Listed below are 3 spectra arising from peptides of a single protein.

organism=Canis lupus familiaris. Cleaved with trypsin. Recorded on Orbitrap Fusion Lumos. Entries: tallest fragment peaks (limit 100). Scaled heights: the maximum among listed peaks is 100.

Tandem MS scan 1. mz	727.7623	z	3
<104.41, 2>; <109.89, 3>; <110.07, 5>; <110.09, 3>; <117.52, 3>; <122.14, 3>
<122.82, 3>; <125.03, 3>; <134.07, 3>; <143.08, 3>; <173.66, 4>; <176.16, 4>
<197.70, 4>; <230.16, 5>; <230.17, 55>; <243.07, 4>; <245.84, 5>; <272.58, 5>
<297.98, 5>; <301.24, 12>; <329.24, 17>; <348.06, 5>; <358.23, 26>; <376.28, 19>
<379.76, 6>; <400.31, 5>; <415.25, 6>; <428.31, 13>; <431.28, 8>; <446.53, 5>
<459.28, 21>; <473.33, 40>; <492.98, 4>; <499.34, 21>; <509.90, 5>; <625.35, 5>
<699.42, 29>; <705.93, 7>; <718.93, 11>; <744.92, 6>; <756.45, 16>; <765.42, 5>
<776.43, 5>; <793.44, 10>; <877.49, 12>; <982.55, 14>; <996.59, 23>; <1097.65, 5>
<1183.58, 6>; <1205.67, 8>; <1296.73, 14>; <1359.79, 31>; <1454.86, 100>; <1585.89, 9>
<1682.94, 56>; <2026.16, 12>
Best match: (+229.16)-VVAPPEPEK(+229.16)EEAAK(+229.16) (99%)
Identified fragments: 230.17: intact tag | 301.24: a1 | 329.24: b1 | 376.28: y1 | 400.31: a2 | 428.31: b2 | 499.34: b3 | 744.92: y9++ | 776.43: y5 | 793.44: y10++ | 877.49: y12++ | 1359.79: y8 | 1585.89: y10 | 1682.94: y11

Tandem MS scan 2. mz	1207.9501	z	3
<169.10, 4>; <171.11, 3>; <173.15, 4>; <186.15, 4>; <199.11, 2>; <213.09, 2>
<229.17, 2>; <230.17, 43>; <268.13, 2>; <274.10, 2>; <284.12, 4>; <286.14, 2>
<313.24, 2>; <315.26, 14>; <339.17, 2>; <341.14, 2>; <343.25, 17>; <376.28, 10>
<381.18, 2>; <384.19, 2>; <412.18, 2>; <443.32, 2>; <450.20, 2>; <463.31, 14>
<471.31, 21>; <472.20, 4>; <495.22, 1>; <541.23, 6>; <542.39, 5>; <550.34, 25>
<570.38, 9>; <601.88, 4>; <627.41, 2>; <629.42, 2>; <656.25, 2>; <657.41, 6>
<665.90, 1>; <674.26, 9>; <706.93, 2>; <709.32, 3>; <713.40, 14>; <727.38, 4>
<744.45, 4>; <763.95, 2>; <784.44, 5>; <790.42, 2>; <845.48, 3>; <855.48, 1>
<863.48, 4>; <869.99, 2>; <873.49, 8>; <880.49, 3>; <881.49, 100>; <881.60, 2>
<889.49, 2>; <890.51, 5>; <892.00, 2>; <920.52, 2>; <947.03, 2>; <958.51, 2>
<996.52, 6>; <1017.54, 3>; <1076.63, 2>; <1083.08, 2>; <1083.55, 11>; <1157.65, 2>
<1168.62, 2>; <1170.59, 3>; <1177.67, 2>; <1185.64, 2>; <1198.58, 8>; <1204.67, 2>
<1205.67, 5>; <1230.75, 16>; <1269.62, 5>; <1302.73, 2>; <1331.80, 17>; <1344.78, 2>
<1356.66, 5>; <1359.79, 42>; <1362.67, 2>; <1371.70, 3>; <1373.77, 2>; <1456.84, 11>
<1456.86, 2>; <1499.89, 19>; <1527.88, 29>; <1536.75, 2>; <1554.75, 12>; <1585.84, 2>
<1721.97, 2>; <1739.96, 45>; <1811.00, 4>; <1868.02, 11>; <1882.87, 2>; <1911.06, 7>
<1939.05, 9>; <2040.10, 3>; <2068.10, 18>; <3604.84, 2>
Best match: (+229.16)-IQVSSEK(+229.16)EPAPDAGAEPTSADSDPAYSSK(+229.16) (99%)
Identified fragments: 169.10: int. PA | 171.11: int. PT-CO | 199.11: int. PT | 213.09: int. PD | 230.17: intact tag | 268.13: int. PTS-H2O | 274.10: int. SAD | 284.12: int. APD | 286.14: int. PTS | 315.26: a1 | 341.14: int. PDAG | 343.25: b1 | 376.28: y1 | 381.18: int. PAPD | 412.18: int. PDAGA | 443.32: a2 | 463.31: y2 | 471.31: b2 | 472.20: int. PTSAD | 541.23: int. PDAGAE | 542.39: a3 | 550.34: y3 | 570.38: b3 | 629.42: a4 | 657.41: b4 | 713.40: y4 | 744.45: b5 | 784.44: y5 | 855.48: b6-H2O | 863.48: y6-H2O | 873.49: b6 | 881.49: y6 | 996.52: y7 | 1083.08: b17++ | 1083.55: y8 | 1198.58: y9 | 1230.75: b7 | 1269.62: y10 | 1331.80: a8 | 1356.66: y11 | 1359.79: b8 | 1362.67: b23-NH3++ | 1456.84: b9 | 1499.89: a10 | 1527.88: b10 | 1536.75: b26++ | 1554.75: y13 | 1739.96: b12 | 1811.00: b13 | 1868.02: b14 | 1882.87: y17 | 1911.06: a15 | 1939.05: b15 | 2040.10: a16 | 2068.10: b16

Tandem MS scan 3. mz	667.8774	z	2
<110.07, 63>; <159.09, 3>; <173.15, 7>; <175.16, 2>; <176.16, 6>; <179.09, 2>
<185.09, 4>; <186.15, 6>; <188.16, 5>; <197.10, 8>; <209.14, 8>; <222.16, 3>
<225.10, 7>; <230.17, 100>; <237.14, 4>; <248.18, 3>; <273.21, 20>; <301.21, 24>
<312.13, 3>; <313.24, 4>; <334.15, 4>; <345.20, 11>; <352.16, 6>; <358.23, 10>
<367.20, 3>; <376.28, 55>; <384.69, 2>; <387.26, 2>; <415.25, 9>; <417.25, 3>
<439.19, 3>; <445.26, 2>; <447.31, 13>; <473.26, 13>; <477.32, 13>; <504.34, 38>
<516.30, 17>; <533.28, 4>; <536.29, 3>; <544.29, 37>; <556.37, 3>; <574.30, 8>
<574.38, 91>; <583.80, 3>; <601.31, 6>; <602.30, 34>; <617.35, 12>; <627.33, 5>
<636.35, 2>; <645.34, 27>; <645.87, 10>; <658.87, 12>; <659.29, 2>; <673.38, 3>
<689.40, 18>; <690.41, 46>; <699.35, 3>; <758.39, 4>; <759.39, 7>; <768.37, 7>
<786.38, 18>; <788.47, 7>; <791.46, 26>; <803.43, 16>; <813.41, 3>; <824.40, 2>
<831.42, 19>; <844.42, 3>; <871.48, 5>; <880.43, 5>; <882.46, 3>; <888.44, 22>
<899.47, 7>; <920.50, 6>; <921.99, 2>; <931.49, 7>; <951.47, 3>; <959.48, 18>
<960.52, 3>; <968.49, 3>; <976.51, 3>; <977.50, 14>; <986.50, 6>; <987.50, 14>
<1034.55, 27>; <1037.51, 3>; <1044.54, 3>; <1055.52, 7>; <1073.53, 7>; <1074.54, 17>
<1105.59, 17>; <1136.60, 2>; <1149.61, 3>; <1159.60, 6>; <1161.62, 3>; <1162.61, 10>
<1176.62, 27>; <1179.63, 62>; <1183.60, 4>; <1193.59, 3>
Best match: (+229.16)-AGGETWGAK(+229.16) (99%)
Identified fragments: 159.09: imm. W | 230.17: intact tag | 273.21: a1 | 301.21: b1 | 358.23: b2 | 376.28: y1 | 387.26: a3 | 415.25: b3 | 447.31: y2 | 504.34: y3 | 516.30: a4 | 544.29: b4 | 617.35: a5 | 627.33: b5-H2O | 645.34: b5 | 658.87: precursor-H2O++ | 673.38: y4-NH3 | 690.41: y4 | 791.46: y5 | 803.43: a6 | 813.41: b6-H2O | 831.42: b6 | 888.44: b7 | 920.50: y6 | 931.49: a8 | 959.48: b8 | 1034.55: y8

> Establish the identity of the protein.
Cell cycle and apoptosis regulator 2 (CCAR2, A0A8C0NWV8).

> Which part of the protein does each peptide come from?
AGGETWGAK (207-215), IQVSSEKEPAPDAGAEPTSADSDPAYSSK (281-309), VVAPPEPEKEEAAK (567-580).

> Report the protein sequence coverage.
They cover 52 of 918 residues (6%).